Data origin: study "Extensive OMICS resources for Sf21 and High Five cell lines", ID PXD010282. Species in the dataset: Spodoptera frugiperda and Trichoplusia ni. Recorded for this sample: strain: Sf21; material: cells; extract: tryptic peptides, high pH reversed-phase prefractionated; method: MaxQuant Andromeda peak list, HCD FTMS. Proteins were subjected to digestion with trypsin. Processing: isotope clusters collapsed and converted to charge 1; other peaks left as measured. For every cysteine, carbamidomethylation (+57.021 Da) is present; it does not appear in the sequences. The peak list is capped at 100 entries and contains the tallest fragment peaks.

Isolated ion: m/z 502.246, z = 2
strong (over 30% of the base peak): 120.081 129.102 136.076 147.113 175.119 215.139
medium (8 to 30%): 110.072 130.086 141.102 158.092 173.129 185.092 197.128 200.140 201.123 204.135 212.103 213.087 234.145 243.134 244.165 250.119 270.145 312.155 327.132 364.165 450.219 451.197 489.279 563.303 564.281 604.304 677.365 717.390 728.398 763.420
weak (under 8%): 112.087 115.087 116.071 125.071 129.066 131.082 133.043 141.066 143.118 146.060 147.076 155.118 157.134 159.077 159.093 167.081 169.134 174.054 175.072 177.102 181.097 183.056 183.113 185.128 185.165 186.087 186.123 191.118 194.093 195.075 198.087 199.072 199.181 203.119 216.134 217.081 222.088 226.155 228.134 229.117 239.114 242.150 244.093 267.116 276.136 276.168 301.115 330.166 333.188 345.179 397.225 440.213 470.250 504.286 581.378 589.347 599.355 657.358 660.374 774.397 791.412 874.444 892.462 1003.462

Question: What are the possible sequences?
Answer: DPNLLSCGK
Assignment confidence: confident
Could also be: -

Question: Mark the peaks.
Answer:
ion	m/z
y1-H2O	129.102
y1-NH3	130.086
imm. C(cam)	133.043
y1	147.113
a2	185.092
y2-H2O	186.123
b2-H2O	195.075
y2	204.135
b2	213.087
b3	327.132
y3	364.165
b4	440.213
y4	451.197
y5	564.281
y6	677.365
y7	791.412

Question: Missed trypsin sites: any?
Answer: The peptide contains none.

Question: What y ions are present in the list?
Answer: y1, y2, y3, y4, y5, y6 and y7.

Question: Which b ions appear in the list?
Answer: b2, b3 and b4.